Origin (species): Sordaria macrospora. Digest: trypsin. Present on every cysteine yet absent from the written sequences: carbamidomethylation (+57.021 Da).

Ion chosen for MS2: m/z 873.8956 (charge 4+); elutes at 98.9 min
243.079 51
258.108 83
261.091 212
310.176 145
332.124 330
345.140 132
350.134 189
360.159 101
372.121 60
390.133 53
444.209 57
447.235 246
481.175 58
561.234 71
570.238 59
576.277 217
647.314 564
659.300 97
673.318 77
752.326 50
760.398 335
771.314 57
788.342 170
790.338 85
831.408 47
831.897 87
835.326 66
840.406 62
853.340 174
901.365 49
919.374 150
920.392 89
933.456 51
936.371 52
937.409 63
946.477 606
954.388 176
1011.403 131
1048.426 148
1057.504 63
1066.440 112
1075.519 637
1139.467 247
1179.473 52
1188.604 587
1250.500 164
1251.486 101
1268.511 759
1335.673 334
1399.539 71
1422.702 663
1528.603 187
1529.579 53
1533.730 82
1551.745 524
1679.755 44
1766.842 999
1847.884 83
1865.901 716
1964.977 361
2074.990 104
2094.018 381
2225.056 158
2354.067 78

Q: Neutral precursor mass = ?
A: Subtract 1.00728 from the m/z and multiply the result by 4: 3491.553 Da.

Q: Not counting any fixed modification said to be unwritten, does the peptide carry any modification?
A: No.

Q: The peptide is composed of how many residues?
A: Residue count: 29.

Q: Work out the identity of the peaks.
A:
* 310.18 = y(2)
* 447.24 = y(3)
* 576.28 = y(4)
* 647.31 = y(5)
* 760.40 = y(6)
* 946.48 = y(7)
* 1075.52 = y(8)
* 1188.60 = y(9)
* 1335.67 = y(10)
* 1422.70 = y(11)
* 1551.75 = y(12)
* 840.41 = y(13)^2
* 1766.84 = y(14)
* 1865.90 = y(15)
* 933.46 = y(15)^2
* 1964.98 = y(16)
* 2094.02 = y(17)
* 2225.06 = y(18)
* 350.13 = b(3)
* 481.18 = b(4)
* 853.34 = b(7)
* 954.39 = b(8)
* 1011.40 = b(9)
* 1139.47 = b(10)
* 570.24 = b(10)^2
* 1268.51 = b(11)
* 1399.54 = b(12)
* 1528.60 = b(13)
* 1057.50 = y(8)-H2O
* 1533.73 = y(12)-H2O
* 831.41 = y(13)-H2O^2
* 831.90 = y(13)-NH3^2
* 1847.88 = y(15)-H2O
* 332.12 = b(3)-H2O
* 835.33 = b(7)-H2O
* 936.37 = b(8)-H2O
* 561.23 = b(10)-H2O^2
* 1250.50 = b(11)-H2O
* 1251.49 = b(11)-NH3
* 243.08 = int EM-H2O
* 258.11 = int QE
* 261.09 = int EM
* 345.14 = int SQE
* 360.16 = int MEV
* 372.12 = int EME-H2O
* 390.13 = int EME
* 444.21 = int VSQE

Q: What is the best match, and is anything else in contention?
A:
* DSFMDKETGQEMEVVSQESFLEWIAEHYK [confident, 99%]

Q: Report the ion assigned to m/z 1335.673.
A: m/z 1335.673, ion y(10), the last 10 residues (FLEWIAEHYK), charge 1+.

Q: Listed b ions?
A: b3, b4, b7, b8, b9, b10, b11, b12 and b13.

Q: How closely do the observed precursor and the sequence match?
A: The calculated m/z equals 873.8957; accordingly, the error equals -0.1 ppm.

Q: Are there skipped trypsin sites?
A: Cleavage was missed after K6, for a total of 1.